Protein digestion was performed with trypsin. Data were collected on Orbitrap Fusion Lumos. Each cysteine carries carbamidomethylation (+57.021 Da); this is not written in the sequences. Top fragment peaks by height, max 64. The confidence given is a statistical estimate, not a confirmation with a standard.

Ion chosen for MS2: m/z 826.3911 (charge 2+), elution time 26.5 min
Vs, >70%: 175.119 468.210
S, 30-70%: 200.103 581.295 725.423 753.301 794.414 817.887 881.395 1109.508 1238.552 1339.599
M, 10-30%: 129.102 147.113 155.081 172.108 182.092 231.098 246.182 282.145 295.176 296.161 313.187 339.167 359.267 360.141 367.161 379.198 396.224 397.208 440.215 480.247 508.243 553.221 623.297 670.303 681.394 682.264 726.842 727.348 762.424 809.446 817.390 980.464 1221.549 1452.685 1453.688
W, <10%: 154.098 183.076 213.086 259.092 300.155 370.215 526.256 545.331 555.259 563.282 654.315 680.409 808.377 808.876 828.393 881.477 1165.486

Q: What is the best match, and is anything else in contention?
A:
1. QALTEEVKAECW[+31.9898]R, probability 90%

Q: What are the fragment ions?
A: 175.119 [y1 +R], 553.221 [y3 +CW[+31.9898]], 682.264 [y4 +E], 753.301 [y5 +A], 881.395 [y6 +K], 980.464 [y7 +V], 1109.508 [y8 +E], 555.259 [y8++], 1238.552 [y9 +E], 1339.599 [y10 +T], 670.303 [y10++], 1452.685 [y11 +L], 726.842 [y11++], 200.103 [b2 +QA], 313.187 [b3 +L], 182.092 [b2-H2O], 183.076 [b2-NH3], 295.176 [b3-H2O], 296.161 [b3-NH3], 396.224 [b4-H2O], 397.208 [b4-NH3], 526.256 [b5-NH3], 654.315 [b6-H2O], 881.477 [b8-H2O], 172.108 [a2], 817.390 [p-H2O++], 817.887 [p-NH3++], 213.086 [int(TE-H2O)], 231.098 [int(TE)], 259.092 [int(EE)], 360.141 [int(TEE)], 727.348 [y11++ iso1], 1453.688 [y11 iso1]

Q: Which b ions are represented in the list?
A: b2 and b3.

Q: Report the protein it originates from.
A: FprA family A-type flavoprotein (CTM62_04625, A0A2D3L663), residues 372 to 384; number of other genes with the same peptide: 8.

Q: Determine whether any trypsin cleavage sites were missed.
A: 1 missed, following K8.